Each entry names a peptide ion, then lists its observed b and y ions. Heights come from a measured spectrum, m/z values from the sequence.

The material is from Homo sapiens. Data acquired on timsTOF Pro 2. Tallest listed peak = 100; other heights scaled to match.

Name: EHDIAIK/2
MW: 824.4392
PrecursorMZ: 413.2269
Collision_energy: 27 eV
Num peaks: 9
260.197 28 y2
267.109 100 b2
331.234 40 y3
382.136 57 b3
444.318 10 y4
495.220 85 b4
559.345 47 y5
566.257 38 b5
696.404 39 y6

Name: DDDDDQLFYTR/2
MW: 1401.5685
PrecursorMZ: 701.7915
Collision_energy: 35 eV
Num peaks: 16
231.061 42 b2
276.167 24 y2
346.088 53 b3
439.230 95 y3
461.115 8 b4
576.142 12 b5
586.298 100 y4
699.382 59 y5
704.201 12 b6
817.285 24 b7
827.441 37 y6
942.468 9 y7
964.353 8 b8
1057.495 11 y8
1127.416 4 b9
1172.522 3 y9

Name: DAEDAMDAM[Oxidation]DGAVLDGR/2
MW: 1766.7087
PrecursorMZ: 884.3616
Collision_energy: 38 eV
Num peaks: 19
232.140 78 y2
316.114 22 b3
347.167 56 y3
431.141 10 b4
460.251 100 y4
502.178 32 b5
559.320 51 y5
630.357 40 y6
633.218 10 b6
687.378 27 y7
748.245 11 b7
802.405 46 y8
819.283 37 b8
949.441 37 y9
966.318 9 b9
1020.478 9 y10
1081.345 12 b10
1135.505 73 y11
1266.545 12 y12

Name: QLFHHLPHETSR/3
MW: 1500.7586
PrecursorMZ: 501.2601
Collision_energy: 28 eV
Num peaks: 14
363.199 42 y3
363.680 71 y6^2
389.218 62 b3
488.752 45 y8^2
492.241 16 y4
557.281 16 y9^2
570.291 74 b9^2
629.300 14 y5
663.336 29 b5
664.331 14 b11^2
687.357 49 y11^2
726.353 100 y6
776.420 59 b6
976.496 36 y8

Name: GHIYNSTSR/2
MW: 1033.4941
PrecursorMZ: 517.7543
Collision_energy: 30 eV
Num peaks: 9
195.088 34 b2
308.172 29 b3
363.199 31 y3
450.231 34 y4
471.235 57 b4
564.274 87 y5
672.310 32 b6
727.337 100 y6
840.421 73 y7

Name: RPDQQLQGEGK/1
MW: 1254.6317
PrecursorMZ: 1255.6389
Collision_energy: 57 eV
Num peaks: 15
254.161 39 b2
369.188 100 b3
390.198 18 y4
497.247 15 b4
518.257 43 y5
625.305 40 b5
631.341 67 y6
738.389 61 b6
759.400 34 y7
866.448 36 b7
887.458 15 y8
1002.485 36 y9
1052.512 69 b9
1099.538 19 y10
1109.533 15 b10

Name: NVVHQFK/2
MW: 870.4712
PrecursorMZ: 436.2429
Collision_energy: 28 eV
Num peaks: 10
214.119 18 b2
294.181 30 y2
313.187 38 b3
422.240 51 y3
450.246 16 b4
559.299 91 y4
578.305 32 b5
658.367 100 y5
725.373 6 b6
757.436 6 y6

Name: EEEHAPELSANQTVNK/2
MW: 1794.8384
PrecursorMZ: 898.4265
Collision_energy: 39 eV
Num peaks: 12
360.224 33 y3
461.272 15 y4
525.194 42 b4
596.231 61 b5
703.373 33 y6
774.410 15 y7
822.326 88 b7
861.442 18 y8
974.527 15 y9
1022.443 15 b9
1200.622 100 y11
1271.659 34 y12

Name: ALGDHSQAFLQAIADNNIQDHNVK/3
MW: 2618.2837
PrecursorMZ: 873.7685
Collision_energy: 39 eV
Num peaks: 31
242.150 62 b3
246.181 42 y2
360.224 14 y3
464.220 12 b9^2
484.251 100 y8^2
494.236 23 b5
497.283 43 y4
520.762 56 b10^2
541.273 70 y9^2
581.268 25 b6
584.791 55 b11^2
598.786 63 y10^2
612.310 23 y5
620.309 71 b12^2
634.305 59 y11^2
676.852 63 b13^2
690.847 57 y12^2
709.326 25 b7
726.365 55 y13^2
740.369 11 y6
780.363 27 b8
826.905 79 b16^2
846.937 31 y15^2
883.926 46 b17^2
927.432 52 b9
967.496 12 y8
1020.019 49 y18^2
1081.538 46 y9
1168.575 11 b11
1239.612 14 b12
1352.696 31 b13

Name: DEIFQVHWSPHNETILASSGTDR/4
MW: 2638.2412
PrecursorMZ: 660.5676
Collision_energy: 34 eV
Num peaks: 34
245.077 22 b2
290.146 23 y2
311.643 10 y6^2
347.162 13 y7^2
358.161 24 b3
391.194 16 y3
448.215 72 y4
505.229 19 b4
510.770 23 y10^2
535.247 80 y5
575.291 8 y11^2
620.293 15 b10^2
622.279 100 y6
632.312 20 y12^2
633.288 13 b5
688.823 19 b11^2
693.316 60 y7
700.842 11 y13^2
732.356 8 b6
745.844 10 b12^2
792.884 5 y15^2
806.400 36 y8
810.365 26 b13^2
860.889 38 b14^2
869.415 4 b7
917.431 17 b15^2
919.484 8 y9
954.453 8 y17^2
973.973 11 b16^2
1055.495 5 b8
1068.017 9 y19^2
1142.526 4 b9
1149.575 4 y11
1175.559 15 b21^2

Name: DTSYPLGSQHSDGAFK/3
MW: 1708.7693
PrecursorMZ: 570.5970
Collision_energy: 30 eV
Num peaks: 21
217.082 26 b2
304.114 37 b3
422.240 24 y4
445.212 70 y8^2
467.177 50 b4
488.728 45 y9^2
517.239 81 y10^2
537.267 10 y5
573.781 37 y11^2
622.307 100 y12^2
624.299 10 y6
703.839 60 y13^2
734.336 32 b7
747.355 39 y14^2
761.358 24 y7
782.339 23 b15^2
889.416 23 y8
976.448 20 y9
1033.470 64 y10
1146.554 24 y11
1243.607 46 y12

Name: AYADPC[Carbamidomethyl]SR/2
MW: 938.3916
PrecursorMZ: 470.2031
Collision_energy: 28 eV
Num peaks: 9
235.108 16 b2
262.151 24 y2
306.145 15 b3
422.182 58 y3
518.225 16 b5
519.234 100 y4
634.261 31 y5
705.298 44 y6
868.362 8 y7

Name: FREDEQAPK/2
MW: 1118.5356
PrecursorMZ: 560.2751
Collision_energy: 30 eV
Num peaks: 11
244.166 100 y2
315.203 9 y3
443.261 10 y4
548.246 20 b4
572.304 9 y5
677.289 34 b5
687.331 33 y6
805.348 39 b6
816.373 9 y7
876.385 98 b7
973.437 9 b8

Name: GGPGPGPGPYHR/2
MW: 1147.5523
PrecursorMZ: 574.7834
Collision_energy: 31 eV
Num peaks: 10
312.178 100 y2
423.199 40 b6
572.294 16 y4
577.273 41 b8
629.315 65 y5
726.368 81 y6
783.390 63 y7
837.389 29 b10
880.442 47 y8
937.464 76 y9